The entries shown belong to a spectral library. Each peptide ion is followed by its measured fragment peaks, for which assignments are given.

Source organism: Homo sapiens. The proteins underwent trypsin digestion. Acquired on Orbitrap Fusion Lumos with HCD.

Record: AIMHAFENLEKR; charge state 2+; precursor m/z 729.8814
120.08 (rel. 10) (imm F)
129.10 (rel. 11)
131.08 (rel. 5)
135.47 (rel. 4)
136.08 (rel. 19)
147.11 (rel. 6)
157.13 (rel. 11) (a2)
159.09 (rel. 5)
169.10 (rel. 4)
174.57 (rel. 4)
175.12 (rel. 20) (y1)
183.15 (rel. 5)
185.13 (rel. 18) (b2)
190.33 (rel. 4)
200.14 (rel. 4)
209.10 (rel. 6) (HA internal)
211.14 (rel. 5)
231.10 (rel. 5)
233.63 (rel. 4)
244.17 (rel. 9)
269.11 (rel. 17) (MH internal)
303.22 (rel. 20) (y2)
341.18 (rel. 11)
373.17 (rel. 13)
379.01 (rel. 6)
425.24 (rel. 11) (a4)
432.18 (rel. 11)
453.23 (rel. 15) (b4)
488.29 (rel. 5)
524.27 (rel. 12) (b5)
539.22 (rel. 5)
553.28 (rel. 8)
572.30 (rel. 37) (y9 2+)
586.10 (rel. 5)
637.82 (rel. 31) (y10 2+)
640.23 (rel. 100)
659.39 (rel. 11) (y5)
682.32 (rel. 11)
684.26 (rel. 14)
694.86 (rel. 7)
788.43 (rel. 19) (y6)
850.41 (rel. 13)
935.50 (rel. 36) (y7)
1005.46 (rel. 5)
1006.54 (rel. 78) (y8)
1143.60 (rel. 28) (y9)
1156.54 (rel. 9) (b10)
1246.50 (rel. 5)
1274.64 (rel. 8) (y10)
Reliability: 99%